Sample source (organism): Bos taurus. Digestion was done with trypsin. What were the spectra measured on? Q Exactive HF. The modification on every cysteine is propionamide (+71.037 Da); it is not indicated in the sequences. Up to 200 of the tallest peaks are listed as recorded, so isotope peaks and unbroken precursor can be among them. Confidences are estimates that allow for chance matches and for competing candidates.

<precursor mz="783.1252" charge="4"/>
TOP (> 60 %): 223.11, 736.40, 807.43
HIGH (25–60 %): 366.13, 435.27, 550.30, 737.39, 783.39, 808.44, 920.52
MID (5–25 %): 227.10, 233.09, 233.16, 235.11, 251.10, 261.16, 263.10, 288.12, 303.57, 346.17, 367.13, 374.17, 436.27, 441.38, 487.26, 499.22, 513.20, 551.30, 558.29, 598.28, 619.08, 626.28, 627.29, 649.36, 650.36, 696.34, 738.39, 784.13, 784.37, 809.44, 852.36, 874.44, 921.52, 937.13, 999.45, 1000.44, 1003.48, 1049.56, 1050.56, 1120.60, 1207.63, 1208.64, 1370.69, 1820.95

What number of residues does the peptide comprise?
Number of residues: 27.

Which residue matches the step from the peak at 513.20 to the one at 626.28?
Subtraction gives 113.08, which matches the residue mass of leucine or isoleucine (L/I) (113.08).

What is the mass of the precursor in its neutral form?
Taking the proton mass 1.00728 off the m/z and then multiplying by 4 gives 3128.472 Da.

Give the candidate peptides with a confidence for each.
- SYDFLPEFLASTQEMYSAELASVDFLR 99%

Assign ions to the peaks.
223.11 a(2)
227.10 internal PE
233.09 b(2)-H2O
233.16 internal FL-CO
235.11 internal DF-CO
251.10 b(2)
261.16 internal FL
263.10 internal DF
288.12 internal SAE
366.13 b(3)
367.13 b(3) M+1
374.17 internal PEF
435.27 y(3)
436.27 y(3) M+1
487.26 internal FLPE
513.20 b(4)
550.30 y(4)
551.30 y(4) M+1
558.29 internal PEFLA
598.28 a(5)
626.28 b(5)
649.36 y(5)
736.40 y(6)
737.39 y(6) M+1
807.43 y(7)
808.44 y(7) M+1
809.44 y(7) M+2
852.36 b(7)
920.52 y(8)
921.52 y(8) M+1
999.45 b(8)
1000.44 b(8) M+1
1049.56 y(9)
1050.56 y(9) M+1
1120.60 y(10)
1207.63 y(11)
1208.64 y(11) M+1
1370.69 y(12)